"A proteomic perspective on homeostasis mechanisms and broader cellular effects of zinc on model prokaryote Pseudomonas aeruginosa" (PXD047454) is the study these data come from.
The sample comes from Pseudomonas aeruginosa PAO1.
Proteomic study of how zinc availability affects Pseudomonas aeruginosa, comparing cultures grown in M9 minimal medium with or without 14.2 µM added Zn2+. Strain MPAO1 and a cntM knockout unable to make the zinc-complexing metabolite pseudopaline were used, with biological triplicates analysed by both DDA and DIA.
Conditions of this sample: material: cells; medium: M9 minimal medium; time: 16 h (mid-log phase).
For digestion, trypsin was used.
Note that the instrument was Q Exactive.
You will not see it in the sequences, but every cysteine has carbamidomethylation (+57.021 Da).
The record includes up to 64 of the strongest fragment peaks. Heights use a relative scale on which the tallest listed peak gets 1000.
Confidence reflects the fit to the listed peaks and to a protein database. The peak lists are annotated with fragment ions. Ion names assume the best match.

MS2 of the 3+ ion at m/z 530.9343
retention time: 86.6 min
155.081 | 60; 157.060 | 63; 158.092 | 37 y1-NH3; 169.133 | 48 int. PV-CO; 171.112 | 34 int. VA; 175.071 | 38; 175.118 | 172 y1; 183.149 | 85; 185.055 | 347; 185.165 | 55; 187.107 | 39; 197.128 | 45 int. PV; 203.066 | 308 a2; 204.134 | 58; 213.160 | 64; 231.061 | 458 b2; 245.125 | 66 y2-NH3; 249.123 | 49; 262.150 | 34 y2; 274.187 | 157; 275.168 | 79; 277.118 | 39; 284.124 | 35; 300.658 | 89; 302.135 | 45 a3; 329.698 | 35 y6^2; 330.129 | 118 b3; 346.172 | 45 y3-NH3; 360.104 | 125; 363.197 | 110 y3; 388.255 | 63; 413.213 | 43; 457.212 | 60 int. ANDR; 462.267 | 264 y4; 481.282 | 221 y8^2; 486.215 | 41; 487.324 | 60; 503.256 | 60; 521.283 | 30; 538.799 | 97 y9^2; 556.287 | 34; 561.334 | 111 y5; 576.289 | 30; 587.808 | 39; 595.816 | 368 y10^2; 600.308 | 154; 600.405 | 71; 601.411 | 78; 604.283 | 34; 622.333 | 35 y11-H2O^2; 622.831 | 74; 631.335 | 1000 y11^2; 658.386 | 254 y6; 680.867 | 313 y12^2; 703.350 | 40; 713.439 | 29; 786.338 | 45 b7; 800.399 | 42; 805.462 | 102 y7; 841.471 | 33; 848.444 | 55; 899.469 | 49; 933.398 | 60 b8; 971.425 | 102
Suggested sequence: DDVANDRFPVVTSR
Confidence in the match: very strong
Modified residues: none
Calculated monoisotopic mass: 1589.7798 Da
Cleavages seen: 12 of 13
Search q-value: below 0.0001
Source protein: Multidrug efflux outer membrane protein OprN (oprN, Q9I0Y7)
Residues: 97-110
Taxon: Pseudomonas aeruginosa
Precursor neutral mass: 1589.781 Da
Order not shown by the fragments: none
Probably co-isolated: DDEVIVIAGK/2 at m/z 529.79, with y2 204.134, b3 360.104, y4 388.255, y5 487.324, y6 600.405